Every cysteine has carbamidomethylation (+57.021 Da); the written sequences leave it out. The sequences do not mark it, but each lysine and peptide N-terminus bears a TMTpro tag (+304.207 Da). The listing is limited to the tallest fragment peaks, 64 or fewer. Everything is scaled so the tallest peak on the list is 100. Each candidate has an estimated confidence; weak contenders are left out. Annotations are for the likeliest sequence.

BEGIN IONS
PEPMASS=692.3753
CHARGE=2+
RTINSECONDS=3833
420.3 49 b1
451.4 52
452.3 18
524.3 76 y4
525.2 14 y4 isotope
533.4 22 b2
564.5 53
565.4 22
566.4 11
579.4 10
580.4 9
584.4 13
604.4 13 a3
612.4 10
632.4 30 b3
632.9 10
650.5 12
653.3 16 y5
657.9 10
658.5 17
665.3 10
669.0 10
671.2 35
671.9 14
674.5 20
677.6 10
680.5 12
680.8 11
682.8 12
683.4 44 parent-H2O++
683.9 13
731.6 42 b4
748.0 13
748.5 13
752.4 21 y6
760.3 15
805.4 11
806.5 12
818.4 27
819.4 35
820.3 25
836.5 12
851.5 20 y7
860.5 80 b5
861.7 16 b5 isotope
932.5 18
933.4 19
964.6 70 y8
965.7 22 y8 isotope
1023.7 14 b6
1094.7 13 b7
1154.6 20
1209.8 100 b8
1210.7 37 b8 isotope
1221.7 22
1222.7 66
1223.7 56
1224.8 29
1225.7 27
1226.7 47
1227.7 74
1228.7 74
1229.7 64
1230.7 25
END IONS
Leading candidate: DIVVEYADR (99%)
Molecular formula: C55[13C]7H99N13[15N]2O20; Precursor mass error: -0.4 ppm; Bond coverage: 8 of 8; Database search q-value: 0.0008; Neutral mass: 1382.736 Da; Residues whose order the peaks leave open: none

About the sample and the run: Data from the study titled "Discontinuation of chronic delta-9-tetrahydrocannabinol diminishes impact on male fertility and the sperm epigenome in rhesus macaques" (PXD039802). Source species: Macaca mulatta. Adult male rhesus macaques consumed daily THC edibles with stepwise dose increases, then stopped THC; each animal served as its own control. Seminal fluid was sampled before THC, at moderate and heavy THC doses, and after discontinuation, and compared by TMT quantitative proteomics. Cleaved with trypsin. Instrument used: Orbitrap Fusion. Fragment masses are of low resolution, good to about 0.5 m/z.